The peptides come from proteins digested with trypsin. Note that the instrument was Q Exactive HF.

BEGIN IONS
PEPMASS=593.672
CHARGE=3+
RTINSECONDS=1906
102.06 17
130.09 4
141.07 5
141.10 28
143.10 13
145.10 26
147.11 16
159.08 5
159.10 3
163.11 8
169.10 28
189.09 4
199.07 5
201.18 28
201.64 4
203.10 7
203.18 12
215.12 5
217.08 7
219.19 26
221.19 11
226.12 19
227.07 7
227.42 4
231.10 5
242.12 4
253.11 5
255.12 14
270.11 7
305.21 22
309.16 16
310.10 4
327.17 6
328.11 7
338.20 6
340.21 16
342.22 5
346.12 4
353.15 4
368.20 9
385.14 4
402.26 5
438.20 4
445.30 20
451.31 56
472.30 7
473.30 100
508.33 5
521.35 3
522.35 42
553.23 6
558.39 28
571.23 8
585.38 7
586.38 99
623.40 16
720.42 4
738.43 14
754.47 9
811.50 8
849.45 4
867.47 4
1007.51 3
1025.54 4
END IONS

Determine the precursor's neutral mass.
With 1.00728 as the proton mass, (m/z − 1.00728) × 3 = 1777.994 Da.

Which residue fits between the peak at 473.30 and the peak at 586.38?
That is a gap of 113.08, so it matches leucine or isoleucine (L/I) (residue mass 113.08).

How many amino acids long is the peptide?
It contains 12 residues.

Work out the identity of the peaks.
102.06 is E immonium, 141.07 is internal GT-H2O, 159.08 is internal GT, 169.10 is internal PA, 189.09 is internal DT-CO, 203.10 is internal TE-CO, 217.08 is internal DT, 226.12 is internal PAG, 231.10 is internal TE, 305.21 is whole tag, 328.11 is internal TED-H2O, 346.12 is internal TED, 402.26 is b1, 445.30 is a2, 451.31 is y1, 473.30 is b2, 522.35 is y2, 558.39 is a3, 571.23 is internal PAGTED, 586.38 is b3, 623.40 is y3, 720.42 is y4-H2O, 738.43 is y4, 754.47 is b5, 849.45 is y5-H2O, 867.47 is y5, 1025.54 is y7

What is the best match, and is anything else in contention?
{"[+304.2054]-PALPAGTEDTAK[+304.2054]": "high, 99%"}

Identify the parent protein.
Gelsolin (GSN, Q3SX14, Bos taurus), residues 227 to 238; the same sequence is also encoded elsewhere (other genes: 5).

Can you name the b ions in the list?
b1, b2, b3 and b5.